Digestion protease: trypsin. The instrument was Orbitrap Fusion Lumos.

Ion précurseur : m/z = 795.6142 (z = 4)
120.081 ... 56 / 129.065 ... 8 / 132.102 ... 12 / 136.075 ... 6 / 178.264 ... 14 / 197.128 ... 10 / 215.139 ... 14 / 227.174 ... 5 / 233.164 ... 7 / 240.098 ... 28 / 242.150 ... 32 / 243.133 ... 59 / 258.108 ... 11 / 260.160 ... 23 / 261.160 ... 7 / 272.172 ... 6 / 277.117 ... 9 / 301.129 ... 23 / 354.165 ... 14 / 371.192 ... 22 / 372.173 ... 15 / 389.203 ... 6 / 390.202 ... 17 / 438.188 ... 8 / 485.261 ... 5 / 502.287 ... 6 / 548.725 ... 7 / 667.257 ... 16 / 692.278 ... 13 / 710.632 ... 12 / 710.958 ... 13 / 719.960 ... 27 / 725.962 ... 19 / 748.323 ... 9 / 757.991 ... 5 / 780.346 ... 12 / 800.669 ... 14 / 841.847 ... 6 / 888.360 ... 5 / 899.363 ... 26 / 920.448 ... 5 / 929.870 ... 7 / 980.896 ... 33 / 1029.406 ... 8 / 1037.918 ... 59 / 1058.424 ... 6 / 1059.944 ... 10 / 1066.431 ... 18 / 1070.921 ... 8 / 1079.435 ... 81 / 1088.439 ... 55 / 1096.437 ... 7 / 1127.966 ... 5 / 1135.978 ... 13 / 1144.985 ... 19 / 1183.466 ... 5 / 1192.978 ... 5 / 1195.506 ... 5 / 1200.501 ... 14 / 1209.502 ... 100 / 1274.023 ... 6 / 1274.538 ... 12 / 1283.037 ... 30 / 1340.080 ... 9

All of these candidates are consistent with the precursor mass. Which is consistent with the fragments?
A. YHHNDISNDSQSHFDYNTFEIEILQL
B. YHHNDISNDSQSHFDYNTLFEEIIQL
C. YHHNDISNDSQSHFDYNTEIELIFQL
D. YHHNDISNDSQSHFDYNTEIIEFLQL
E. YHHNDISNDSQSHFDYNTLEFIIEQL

Candidate E: YHHNDISNDSQSHFDYNTLEFIIEQL. Matched b and y fragment ions: 17 for A, 18 for B, 18 for C, 17 for D and 21 for E.

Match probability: 0.99
Fragment matches:
m/z 120.081: imm(F)
m/z 132.102: y1
m/z 136.075: imm(Y)
m/z 197.128: internal TL-H2O
m/z 215.139: internal TL
m/z 227.174: internal II
m/z 233.164: internal FI-CO
m/z 240.098: internal EQ-H2O
m/z 242.150: y2-H2O
m/z 243.133: y2-NH3
m/z 258.108: internal EQ
m/z 260.160: y2
m/z 261.160: internal FI
m/z 277.117: internal EF
m/z 301.129: b2
m/z 371.192: y3-H2O
m/z 372.173: y3-NH3
m/z 389.203: y3
m/z 390.202: internal LEF
m/z 438.188: b3
m/z 485.261: y4-NH3
m/z 502.287: y4
m/z 548.725: b9++
m/z 667.257: b5
m/z 692.278: b17+++
m/z 725.962: b18+++
m/z 780.346: b6
m/z 841.847: b14++
m/z 899.363: b15++
m/z 980.896: b16++
m/z 1029.406: b17-NH3++
m/z 1037.918: b17++
m/z 1088.439: b18++
m/z 1096.437: b9
m/z 1135.978: b19-H2O++
m/z 1144.985: b19++
m/z 1183.466: b10
m/z 1200.501: b20-H2O++
m/z 1209.502: b20++
m/z 1274.023: b21-H2O++
m/z 1283.037: b21++